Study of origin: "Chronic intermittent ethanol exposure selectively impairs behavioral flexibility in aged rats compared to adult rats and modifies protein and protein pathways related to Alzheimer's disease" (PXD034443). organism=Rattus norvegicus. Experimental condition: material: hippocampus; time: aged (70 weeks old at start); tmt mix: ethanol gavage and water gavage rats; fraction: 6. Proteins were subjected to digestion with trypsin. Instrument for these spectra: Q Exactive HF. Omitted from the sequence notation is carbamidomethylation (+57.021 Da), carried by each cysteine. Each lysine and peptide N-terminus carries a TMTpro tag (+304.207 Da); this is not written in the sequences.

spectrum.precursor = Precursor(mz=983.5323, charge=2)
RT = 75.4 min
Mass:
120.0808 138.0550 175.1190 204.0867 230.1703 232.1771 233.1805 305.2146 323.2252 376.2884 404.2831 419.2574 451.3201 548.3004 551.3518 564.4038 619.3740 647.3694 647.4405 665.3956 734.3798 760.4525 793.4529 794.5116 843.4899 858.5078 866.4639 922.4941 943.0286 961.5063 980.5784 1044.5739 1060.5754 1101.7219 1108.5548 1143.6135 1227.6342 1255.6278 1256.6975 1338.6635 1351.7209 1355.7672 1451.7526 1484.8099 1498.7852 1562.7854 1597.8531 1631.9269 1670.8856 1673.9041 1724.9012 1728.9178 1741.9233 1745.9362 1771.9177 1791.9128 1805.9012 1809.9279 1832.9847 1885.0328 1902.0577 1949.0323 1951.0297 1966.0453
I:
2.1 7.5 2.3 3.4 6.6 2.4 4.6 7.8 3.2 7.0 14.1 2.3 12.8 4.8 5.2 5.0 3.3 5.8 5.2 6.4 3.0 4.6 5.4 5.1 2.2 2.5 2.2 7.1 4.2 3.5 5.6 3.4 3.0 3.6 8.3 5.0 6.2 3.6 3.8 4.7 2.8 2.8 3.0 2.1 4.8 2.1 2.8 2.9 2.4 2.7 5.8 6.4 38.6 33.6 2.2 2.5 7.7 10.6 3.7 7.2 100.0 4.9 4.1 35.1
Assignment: VFNQEGEFM(+15.99)LK
Probability: 0.99
PTMs: oxidation on M9
Molecular formula: C77[13C]14H142N16[15N]4O25S
Calculated mass: 1965.0527 Da
Mass error: -1.3 ppm
Bond coverage: 9 of 10
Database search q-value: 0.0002
Protein: Tripartite motif-containing protein 2 (Trim2, D3ZQG6)
Location: 648-658
Measured neutral mass: 1965.050 Da
Residues the ladder does not order: G6-E7
Assigned peaks:
Imm-F: 120.0808
tag ion: 305.2146
a(1): 376.2884
b(1): 404.2831
y(1): 451.3201
b(2): 551.3518
y(2): 564.4038
y(3)-64: 647.4405
b(3): 665.3956
b(4): 793.4529
y(4)-64: 794.5116
y(4): 858.5078
b(5): 922.4941
b(6)-18: 961.5063
y(6)-64: 980.5784
y(6): 1044.5739
b(7): 1108.5548
a(8): 1227.6342
b(8): 1255.6278
b(9)-64: 1338.6635
y(9)-64: 1351.7209
b(10)-64: 1451.7526
y(10)-64: 1498.7852
y(10): 1562.7854